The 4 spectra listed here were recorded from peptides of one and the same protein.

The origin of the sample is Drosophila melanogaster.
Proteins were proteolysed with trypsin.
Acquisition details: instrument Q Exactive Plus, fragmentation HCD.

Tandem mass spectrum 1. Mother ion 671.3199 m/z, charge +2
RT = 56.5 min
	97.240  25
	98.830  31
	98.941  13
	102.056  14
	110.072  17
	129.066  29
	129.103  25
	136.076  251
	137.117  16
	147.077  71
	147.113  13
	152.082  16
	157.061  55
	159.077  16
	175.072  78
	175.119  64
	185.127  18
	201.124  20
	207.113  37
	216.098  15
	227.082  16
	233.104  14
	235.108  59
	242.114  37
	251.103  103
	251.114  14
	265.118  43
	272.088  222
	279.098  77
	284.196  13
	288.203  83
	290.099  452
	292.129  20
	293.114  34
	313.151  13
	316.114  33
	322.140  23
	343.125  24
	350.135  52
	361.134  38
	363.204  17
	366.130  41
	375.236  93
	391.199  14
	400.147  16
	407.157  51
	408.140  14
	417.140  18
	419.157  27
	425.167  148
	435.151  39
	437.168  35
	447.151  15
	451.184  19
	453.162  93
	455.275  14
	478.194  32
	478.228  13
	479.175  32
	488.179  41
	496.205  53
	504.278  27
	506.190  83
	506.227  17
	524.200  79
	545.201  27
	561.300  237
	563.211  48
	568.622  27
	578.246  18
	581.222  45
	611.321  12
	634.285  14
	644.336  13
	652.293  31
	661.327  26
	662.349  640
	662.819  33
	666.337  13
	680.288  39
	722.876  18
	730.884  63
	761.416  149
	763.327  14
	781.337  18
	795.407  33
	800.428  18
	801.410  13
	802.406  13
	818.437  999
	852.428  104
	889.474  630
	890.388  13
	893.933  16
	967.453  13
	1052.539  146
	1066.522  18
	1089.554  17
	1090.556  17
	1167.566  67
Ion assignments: 175.119 -> y1+ +R; 288.203 -> y2+ +L; 375.236 -> y3+ +S; 504.278 -> y4+ +E; 561.300 -> y5+ +G; 662.349 -> y6+ +T; 761.416 -> y7+ +V; 818.437 -> y8+ +G; 889.474 -> y9+ +A; 1052.539 -> y10+ +Y; 1167.566 -> y11+ +D; 175.072 -> b2+ +SS; 290.099 -> b3+ +D; 453.162 -> b4+ +Y; 524.200 -> b5+ +A; 581.222 -> b6+ +G; 680.288 -> b7+ +V; 781.337 -> b8+ +T; 644.336 -> y6-H2O+; 800.428 -> y8-H2O+; 801.410 -> y8-NH3+; 157.061 -> b2-H2O+; 272.088 -> b3-H2O+; 435.151 -> b4-H2O+; 506.190 -> b5-H2O+; 563.211 -> b6-H2O+; 763.327 -> b8-H2O+; 147.077 -> a2+; 425.167 -> a4+; 496.205 -> a5+; 652.293 -> a7+; 129.066 -> internal AG; 159.077 -> internal TG; 201.124 -> internal VT; 207.113 -> internal YA-CO; 235.108 -> internal YA; 251.103 -> internal DY-CO; 279.098 -> internal DY; 292.129 -> internal YAG; 350.135 -> internal DYA; 366.130 -> internal SDY; 391.199 -> internal YAGV; 407.157 -> internal DYAG; 437.168 -> internal SDYA; 102.056 -> imm. E; 136.076 -> imm. Y; 802.406 -> y8-NH3+ isotope
Top candidate: SSDYAGVTGESLR
Match confidence: 0.99
Also possible: none close

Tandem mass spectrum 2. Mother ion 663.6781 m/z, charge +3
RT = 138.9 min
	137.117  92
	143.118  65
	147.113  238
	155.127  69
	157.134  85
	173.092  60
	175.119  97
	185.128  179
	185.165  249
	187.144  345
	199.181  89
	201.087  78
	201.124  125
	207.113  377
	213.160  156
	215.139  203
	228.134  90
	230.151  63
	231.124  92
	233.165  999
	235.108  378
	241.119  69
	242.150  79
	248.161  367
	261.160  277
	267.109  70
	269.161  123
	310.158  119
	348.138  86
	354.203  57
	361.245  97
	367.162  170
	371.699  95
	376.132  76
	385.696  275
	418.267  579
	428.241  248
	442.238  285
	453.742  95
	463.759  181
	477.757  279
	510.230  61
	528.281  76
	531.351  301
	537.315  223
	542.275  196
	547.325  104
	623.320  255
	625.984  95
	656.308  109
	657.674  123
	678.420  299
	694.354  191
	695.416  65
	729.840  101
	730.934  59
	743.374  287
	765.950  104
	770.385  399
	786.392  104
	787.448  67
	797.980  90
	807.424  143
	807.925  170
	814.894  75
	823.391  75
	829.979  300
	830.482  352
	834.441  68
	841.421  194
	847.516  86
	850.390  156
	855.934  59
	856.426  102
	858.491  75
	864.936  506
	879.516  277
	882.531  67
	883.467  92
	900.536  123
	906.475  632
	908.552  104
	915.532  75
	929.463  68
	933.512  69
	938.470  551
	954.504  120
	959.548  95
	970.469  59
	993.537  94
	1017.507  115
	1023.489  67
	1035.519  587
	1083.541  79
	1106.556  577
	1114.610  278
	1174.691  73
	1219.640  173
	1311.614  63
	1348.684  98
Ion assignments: 147.113 -> y1+ +K; 248.161 -> y2+ +T; 361.245 -> y3+ +L; 418.267 -> y4+ +G; 531.351 -> y5+ +L; 678.420 -> y6+ +F; 906.475 -> y7+ +C[Nethylmaleimide]; 453.742 -> y7++; 1035.519 -> y8+ +E; 1106.556 -> y9+ +A; 1219.640 -> y10+ +L; 1348.684 -> y11+ +E; 743.374 -> y12++ +H; 807.424 -> y13++ +K; 864.936 -> y14++ +D; 938.470 -> y15++ +F; 625.984 -> y15+++; 261.160 -> b2+ +LF; 770.385 -> b6+; 385.696 -> b6++; 883.467 -> b7+ +L; 442.238 -> b7++; 954.504 -> b8+ +A; 477.757 -> b8++; 1083.541 -> b9+ +E; 542.275 -> b9++; 1311.614 -> b10+ +C[Nethylmaleimide]; 656.308 -> b10++; 729.840 -> b11++ +F; 814.894 -> b13++ +LG; 230.151 -> y2-H2O+; 201.124 -> y4-NH3++; 1017.507 -> y8-H2O+; 855.934 -> y14-H2O++; 856.426 -> y14-NH3++; 929.463 -> y15-H2O++; 233.165 -> a2+; 657.674 -> precursor-H2O+++; 157.134 -> internal LA-CO; 173.092 -> internal AE-CO; 185.128 -> internal LA; 187.144 -> internal LT-CO; 201.087 -> internal AE; 215.139 -> internal LT; 267.109 -> internal HE; 348.138 -> internal C[Nethylmaleimide]F-CO; 376.132 -> internal C[Nethylmaleimide]F; 510.230 -> internal DKHE; 807.925 -> y13++ isotope
Top candidate: LFDKHELAEC[Nethylmaleimide]FLGLTK
Match confidence: 0.99
Also possible: none close

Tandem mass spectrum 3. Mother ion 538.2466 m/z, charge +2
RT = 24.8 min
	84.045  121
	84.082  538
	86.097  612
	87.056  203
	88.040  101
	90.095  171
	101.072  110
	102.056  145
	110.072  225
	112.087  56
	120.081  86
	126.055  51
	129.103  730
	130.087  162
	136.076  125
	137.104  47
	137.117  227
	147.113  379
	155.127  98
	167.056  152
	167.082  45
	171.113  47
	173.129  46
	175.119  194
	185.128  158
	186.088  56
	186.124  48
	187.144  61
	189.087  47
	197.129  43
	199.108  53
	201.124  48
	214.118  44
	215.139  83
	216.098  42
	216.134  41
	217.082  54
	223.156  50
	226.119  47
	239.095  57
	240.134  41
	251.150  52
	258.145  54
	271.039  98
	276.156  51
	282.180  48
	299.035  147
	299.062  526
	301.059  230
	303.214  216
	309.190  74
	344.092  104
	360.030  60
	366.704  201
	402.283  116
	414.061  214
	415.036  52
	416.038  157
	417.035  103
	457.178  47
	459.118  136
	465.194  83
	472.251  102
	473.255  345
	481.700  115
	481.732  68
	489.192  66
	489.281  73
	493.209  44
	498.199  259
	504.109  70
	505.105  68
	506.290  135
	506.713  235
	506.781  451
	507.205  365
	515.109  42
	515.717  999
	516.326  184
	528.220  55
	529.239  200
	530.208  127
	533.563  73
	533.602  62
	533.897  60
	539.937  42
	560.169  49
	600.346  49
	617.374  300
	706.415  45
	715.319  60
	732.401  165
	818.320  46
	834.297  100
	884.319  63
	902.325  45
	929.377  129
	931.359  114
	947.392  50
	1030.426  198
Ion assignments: 147.113 -> y1+ +K; 303.214 -> y2+ +R; 402.283 -> y3+ +V; 516.326 -> y4+ +N; 617.374 -> y5+ +T; 309.190 -> y5++; 732.401 -> y6+ +D; 366.704 -> y6++; 344.092 -> b2+ +C[Nethylmaleimide]D; 459.118 -> b3+ +D; 560.169 -> b4+ +T; 929.377 -> b7+ +NVR; 465.194 -> b7++; 129.103 -> y1-H2O+; 130.087 -> y1-NH3+; 600.346 -> y5-NH3+; 529.239 -> precursor-H2O++; 84.082 -> imm. K-NH3; 87.056 -> imm. N; 88.040 -> imm. D; 112.087 -> imm. R-NH3
Top candidate: C[Nethylmaleimide]DDTNVRK
Match confidence: 0.99
Also possible: none close

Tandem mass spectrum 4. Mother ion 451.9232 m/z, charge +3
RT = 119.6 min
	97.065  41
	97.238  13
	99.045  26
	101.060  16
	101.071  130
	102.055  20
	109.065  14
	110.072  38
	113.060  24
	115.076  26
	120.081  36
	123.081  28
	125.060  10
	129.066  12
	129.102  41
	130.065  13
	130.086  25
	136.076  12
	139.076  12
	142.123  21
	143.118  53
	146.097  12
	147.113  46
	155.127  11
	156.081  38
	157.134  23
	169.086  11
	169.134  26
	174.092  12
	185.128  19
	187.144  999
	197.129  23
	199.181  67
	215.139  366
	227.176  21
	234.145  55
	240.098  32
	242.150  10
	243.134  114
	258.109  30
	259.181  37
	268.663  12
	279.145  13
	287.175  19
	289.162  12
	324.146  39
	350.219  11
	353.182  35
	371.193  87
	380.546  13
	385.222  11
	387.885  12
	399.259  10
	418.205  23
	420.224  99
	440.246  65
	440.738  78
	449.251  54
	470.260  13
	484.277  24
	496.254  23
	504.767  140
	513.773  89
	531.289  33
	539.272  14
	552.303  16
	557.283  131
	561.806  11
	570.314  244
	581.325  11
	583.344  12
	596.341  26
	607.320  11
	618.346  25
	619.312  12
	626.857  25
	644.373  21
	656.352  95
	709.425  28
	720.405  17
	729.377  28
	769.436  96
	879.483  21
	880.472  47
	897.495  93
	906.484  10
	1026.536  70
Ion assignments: 147.113 -> y1+ +K; 234.145 -> y2+ +S; 420.224 -> y3+ +W; 557.283 -> y4+ +H; 279.145 -> y4++; 656.352 -> y5+ +V; 769.436 -> y6+ +L; 385.222 -> y6++; 897.495 -> y7+ +Q; 449.251 -> y7++; 1026.536 -> y8+ +E; 513.773 -> y8++; 570.314 -> y9++ +I; 380.546 -> y9+++; 626.857 -> y10++ +L; 215.139 -> b2+ +TL; 129.102 -> y1-H2O+; 130.086 -> y1-NH3+; 539.272 -> y4-H2O+; 879.483 -> y7-H2O+; 880.472 -> y7-NH3+; 440.246 -> y7-H2O++; 440.738 -> y7-NH3++; 504.767 -> y8-H2O++; 561.806 -> y9-NH3++; 618.346 -> y10-NH3++; 197.129 -> b2-H2O+; 552.303 -> b9-NH3++; 187.144 -> a2+; 199.181 -> internal LI-CO; 227.176 -> internal LI; 240.098 -> internal EQ-H2O; 242.150 -> internal QL; 243.134 -> internal IE; 258.109 -> internal EQ; 324.146 -> internal HW; 350.219 -> internal LVH; 353.182 -> internal IEQ-H2O; 371.193 -> internal IEQ; 470.260 -> internal EQLV; 484.277 -> internal LIEQ; 101.071 -> imm. Q; 102.055 -> imm. E; 110.072 -> imm. H
Top candidate: TLIEQLVHWSK
Match confidence: 0.99
Also possible: none close

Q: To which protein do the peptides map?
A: GTPase-GDP dissociation stimulator vimar (vimar, A1Z6S7).

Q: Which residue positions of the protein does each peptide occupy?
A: LFDKHELAECFLGLTK (38-53), CDDTNVRK (54-61), TLIEQLVHWSK (446-456), SSDYAGVTGESLR (457-469).

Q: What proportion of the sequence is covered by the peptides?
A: 48 of 635 residues (8%).